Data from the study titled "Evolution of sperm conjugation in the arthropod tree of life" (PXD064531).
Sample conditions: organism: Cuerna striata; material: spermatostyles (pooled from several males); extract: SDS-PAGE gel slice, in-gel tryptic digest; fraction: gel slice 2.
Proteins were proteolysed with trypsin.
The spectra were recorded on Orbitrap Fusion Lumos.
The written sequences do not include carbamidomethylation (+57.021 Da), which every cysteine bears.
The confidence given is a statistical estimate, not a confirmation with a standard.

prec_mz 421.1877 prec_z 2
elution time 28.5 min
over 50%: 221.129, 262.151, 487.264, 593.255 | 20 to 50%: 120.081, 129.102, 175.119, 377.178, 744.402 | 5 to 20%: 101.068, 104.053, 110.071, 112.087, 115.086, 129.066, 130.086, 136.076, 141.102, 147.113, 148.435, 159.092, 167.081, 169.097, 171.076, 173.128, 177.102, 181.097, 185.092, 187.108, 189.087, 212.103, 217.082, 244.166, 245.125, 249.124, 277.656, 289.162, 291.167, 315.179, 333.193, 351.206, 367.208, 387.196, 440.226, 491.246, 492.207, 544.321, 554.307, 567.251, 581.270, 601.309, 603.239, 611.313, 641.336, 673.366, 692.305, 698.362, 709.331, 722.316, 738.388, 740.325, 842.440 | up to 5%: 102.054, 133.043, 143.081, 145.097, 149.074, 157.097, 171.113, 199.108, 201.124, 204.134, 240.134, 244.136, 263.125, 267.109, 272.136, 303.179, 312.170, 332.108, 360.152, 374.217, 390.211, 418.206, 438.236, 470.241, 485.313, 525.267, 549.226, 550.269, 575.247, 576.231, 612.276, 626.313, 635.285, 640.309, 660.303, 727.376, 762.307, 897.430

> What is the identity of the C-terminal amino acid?
R, arginine.

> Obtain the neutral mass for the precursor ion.
840.361 Da, i.e. (m/z − 1.00728) × 2.

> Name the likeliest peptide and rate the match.
TFTDDSR (almost certain, 99%)

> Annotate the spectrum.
[(112.087, "imm R-NH3"), (120.081, "imm F"), (175.119, "y1+"), (221.129, "a2+"), (245.125, "y2-NH3+"), (249.124, "b2+"), (262.151, "y2+"), (332.108, "int TDD"), (360.152, "y3-NH3+"), (377.178, "y3+"), (492.207, "y4+"), (575.247, "y5-H2O+"), (576.231, "y5-NH3+"), (593.255, "y5+"), (722.316, "y6-H2O+"), (740.325, "y6+")]

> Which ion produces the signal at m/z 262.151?
What appears at m/z 262.151 is y2+, namely the last 2 residues (SR), charge 1+.

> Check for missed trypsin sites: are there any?
The peptide contains none.